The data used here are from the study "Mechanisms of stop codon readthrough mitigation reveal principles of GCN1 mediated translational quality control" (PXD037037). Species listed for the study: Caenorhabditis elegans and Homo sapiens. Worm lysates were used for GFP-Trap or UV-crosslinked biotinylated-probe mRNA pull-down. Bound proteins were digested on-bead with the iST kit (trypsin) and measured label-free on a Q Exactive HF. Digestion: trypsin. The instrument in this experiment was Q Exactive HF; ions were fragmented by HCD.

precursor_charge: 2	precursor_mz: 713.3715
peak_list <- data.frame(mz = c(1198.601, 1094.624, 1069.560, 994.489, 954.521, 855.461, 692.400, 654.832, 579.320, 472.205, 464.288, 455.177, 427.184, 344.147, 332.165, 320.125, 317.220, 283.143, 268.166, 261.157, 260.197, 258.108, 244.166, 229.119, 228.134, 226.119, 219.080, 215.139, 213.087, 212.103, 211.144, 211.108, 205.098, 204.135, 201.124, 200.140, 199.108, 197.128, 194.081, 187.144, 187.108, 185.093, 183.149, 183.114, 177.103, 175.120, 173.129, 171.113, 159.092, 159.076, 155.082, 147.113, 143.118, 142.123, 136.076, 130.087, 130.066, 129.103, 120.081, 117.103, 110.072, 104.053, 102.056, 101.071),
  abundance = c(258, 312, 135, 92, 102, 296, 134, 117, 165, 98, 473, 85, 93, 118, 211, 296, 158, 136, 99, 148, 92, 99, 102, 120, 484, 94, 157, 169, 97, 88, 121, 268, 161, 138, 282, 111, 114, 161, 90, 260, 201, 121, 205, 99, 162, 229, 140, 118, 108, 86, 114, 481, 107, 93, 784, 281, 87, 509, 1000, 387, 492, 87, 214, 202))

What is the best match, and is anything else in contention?
VQEDVYIDFGLK 99%

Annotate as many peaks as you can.
147.113 (y1) | 260.197 (y2) | 317.220 (y3) | 464.288 (y4) | 579.320 (y5) | 692.400 (y6) | 855.461 (y7) | 1069.560 (y9) | 1198.601 (y10) | 228.134 (b2) | 472.205 (b4) | 129.103 (y1-H2O) | 130.087 (y1-NH3) | 654.832 (y11-H2O^2) | 211.108 (b2-NH3) | 455.177 (b4-NH3) | 200.140 (a2) | 143.118 (int GL-CO) | 171.113 (int GL) | 177.103 (int FG-CO) | 201.124 (int ID-CO) | 205.098 (int FG) | 229.119 (int ID) | 258.108 (int QE) | 320.125 (int DFG) | 344.147 (int EDV) | 101.071 (Q immonium) | 102.056 (E immonium) | 120.081 (F immonium) | 136.076 (Y immonium)

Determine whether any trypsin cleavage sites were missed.
It has none.

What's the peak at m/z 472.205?
The ion b4 accounts for m/z 472.205: the first 4 residues (VQED), charge 1+.